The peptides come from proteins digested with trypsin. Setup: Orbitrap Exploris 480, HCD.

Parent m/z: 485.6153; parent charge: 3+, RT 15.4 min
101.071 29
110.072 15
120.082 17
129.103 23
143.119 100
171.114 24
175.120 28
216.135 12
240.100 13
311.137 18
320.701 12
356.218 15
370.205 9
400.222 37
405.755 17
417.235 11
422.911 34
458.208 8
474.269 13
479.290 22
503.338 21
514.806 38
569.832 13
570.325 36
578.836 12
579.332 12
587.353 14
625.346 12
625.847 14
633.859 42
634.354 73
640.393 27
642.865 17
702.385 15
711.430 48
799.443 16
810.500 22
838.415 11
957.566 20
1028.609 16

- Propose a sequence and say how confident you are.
  #1 AVQQAFVAHSLKR 0.99

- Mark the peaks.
  143.119 is a2+, 634.354 is y11-NH3++, 711.430 is y6+, 633.859 is y11-H2O++, 514.806 is y9++, 570.325 is y10-NH3++, 101.071 is Q immonium, 175.120 is y1+, 640.393 is y5+, 171.114 is b2+, 810.500 is y7+, 479.290 is y8++, 503.338 is y4+, 957.566 is y8+, 120.082 is F immonium, 405.755 is y7++, 642.865 is y11++, 1028.609 is y9+, 110.072 is H immonium, 356.218 is y6++, 569.832 is y10-H2O++, 320.701 is y5++, 578.836 is y10++

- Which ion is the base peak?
  Assignment for m/z 143.119: a2+, i.e. the first 2 residues (AV), charge 1+, minus CO.

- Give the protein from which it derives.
  Phosphate-specific transport system accessory protein PhoU (phoU, A0A4P6HNI4, Solidesulfovibrio carbinolicus), residues 180 to 192.

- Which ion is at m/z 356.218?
  The peak at m/z 356.218 belongs to y6++, i.e. the last 6 residues (AHSLKR), charge 2+.